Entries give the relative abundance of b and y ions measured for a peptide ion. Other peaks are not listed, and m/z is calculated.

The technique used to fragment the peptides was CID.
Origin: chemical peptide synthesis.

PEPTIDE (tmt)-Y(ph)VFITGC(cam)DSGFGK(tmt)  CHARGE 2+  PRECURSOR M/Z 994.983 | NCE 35
376.2757 ... 120 "y1"
433.2972 ... 150 "y2"
473.1999 ... 250 "b1"
572.2683 ... 220 "b2"
580.3656 ... 70 "y3"
635.8186 ... 10 "y10^2+"
637.3871 ... 130 "y4"
719.3367 ... 380 "b3"
724.4191 ... 999 "y5"
758.8870 ... 20 "y12^2+"
832.4208 ... 539 "b4"
839.4460 ... 140 "y6"
933.4684 ... 160 "b5"
999.4767 ... 40 "y7"
1056.4982 ... 519 "y8"
1150.5205 ... 60 "b7"
1157.5459 ... 729 "y9"
1265.5475 ... 759 "b8"
1270.6299 ... 240 "y10"
1352.5795 ... 40 "b9"
1409.6010 ... 20 "b10"
1417.6984 ... 280 "y11"
1516.7667 ... 160 "y12"
1556.6694 ... 70 "b11"
1613.6909 ... 60 "b12"

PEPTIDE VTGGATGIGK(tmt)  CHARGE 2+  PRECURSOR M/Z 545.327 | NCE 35
201.1234 ... 10 "b2"
315.1663 ... 30 "b4"
352.7289 ... 20 "y5^2+"
376.2757 ... 340 "y1"
386.2034 ... 100 "b5"
388.2474 ... 40 "y6^2+"
416.7581 ... 70 "y7^2+"
433.2972 ... 999 "y2"
445.2689 ... 170 "y8^2+"
487.2511 ... 130 "b6"
495.7927 ... 90 "y9^2+"
546.3813 ... 20 "y3"
603.4027 ... 410 "y4"
657.3566 ... 390 "b8"
704.4504 ... 270 "y5"
714.3781 ... 70 "b9"
775.4875 ... 20 "y6"
832.5090 ... 10 "y7"
889.5305 ... 60 "y8"

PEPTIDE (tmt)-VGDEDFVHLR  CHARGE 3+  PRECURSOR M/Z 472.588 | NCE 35
175.1190 ... 150 "y1"
213.1346 ... 230 "y3^2+"
262.6688 ... 150 "y4^2+"
288.2030 ... 559 "y2"
329.2386 ... 50 "b1"
336.2030 ... 480 "y5^2+"
386.2601 ... 60 "b2"
393.7165 ... 240 "y6^2+"
425.2619 ... 999 "y3"
458.2378 ... 250 "y7^2+"
501.2870 ... 470 "b3"
515.7513 ... 10 "y8^2+"
524.3303 ... 410 "y4"
544.2620 ... 40 "y9^2+"
564.7798 ... 260 "b8^2+"
621.3218 ... 130 "b9^2+"
630.3297 ... 350 "b4"
671.3987 ... 100 "y5"
745.3566 ... 669 "b5"
786.4257 ... 60 "y6"
892.4250 ... 280 "b6"
991.4934 ... 90 "b7"